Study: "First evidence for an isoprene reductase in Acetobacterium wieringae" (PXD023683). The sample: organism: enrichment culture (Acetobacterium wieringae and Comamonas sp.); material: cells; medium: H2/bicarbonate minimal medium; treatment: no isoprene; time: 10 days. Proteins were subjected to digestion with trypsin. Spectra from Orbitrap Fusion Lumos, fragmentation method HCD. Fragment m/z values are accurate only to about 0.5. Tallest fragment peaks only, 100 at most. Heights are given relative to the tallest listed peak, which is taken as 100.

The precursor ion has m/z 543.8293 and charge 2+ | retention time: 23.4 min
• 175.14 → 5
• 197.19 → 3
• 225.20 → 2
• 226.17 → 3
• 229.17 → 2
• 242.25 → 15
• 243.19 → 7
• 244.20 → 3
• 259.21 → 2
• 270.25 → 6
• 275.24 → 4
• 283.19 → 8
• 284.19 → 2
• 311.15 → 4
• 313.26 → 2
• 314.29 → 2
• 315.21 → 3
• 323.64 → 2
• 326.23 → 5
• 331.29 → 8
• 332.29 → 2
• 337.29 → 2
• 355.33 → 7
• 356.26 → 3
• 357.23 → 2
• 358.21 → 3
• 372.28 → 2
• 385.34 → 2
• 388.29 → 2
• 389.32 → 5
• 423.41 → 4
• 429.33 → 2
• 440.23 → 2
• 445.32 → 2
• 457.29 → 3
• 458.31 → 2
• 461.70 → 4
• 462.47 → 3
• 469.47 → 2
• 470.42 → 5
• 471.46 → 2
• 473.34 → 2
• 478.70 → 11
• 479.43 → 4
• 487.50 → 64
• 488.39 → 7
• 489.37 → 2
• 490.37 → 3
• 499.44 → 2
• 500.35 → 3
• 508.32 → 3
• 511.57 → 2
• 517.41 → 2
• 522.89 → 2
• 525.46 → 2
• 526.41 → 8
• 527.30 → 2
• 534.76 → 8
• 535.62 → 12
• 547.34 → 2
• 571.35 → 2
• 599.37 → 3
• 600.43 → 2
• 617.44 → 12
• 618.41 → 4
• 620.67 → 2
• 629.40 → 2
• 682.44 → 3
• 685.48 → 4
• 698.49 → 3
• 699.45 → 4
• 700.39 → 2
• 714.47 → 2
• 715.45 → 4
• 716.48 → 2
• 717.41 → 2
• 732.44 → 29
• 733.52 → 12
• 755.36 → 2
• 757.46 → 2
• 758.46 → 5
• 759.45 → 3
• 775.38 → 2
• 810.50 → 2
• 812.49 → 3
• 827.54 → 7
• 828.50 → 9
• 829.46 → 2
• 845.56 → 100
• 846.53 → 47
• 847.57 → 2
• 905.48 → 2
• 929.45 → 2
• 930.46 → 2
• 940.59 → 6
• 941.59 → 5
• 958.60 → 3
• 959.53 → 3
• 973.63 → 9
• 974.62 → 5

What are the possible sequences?
IKLDEVNKK (firm, 99%)

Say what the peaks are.
225.20  b2-17
242.25  b2
275.24  y2
355.33  b3
389.32  y3
487.50  y8^2
617.44  y5
618.41  y5 iso1
698.49  b6
715.45  y6-17
716.48  y6-17 iso1
732.44  y6
733.52  y6 iso1
812.49  b7
827.54  y7-18
828.50  y7-17
829.46  y7-17 iso1
845.56  y7
846.53  y7 iso1
940.59  b8
973.63  y8
974.62  y8 iso1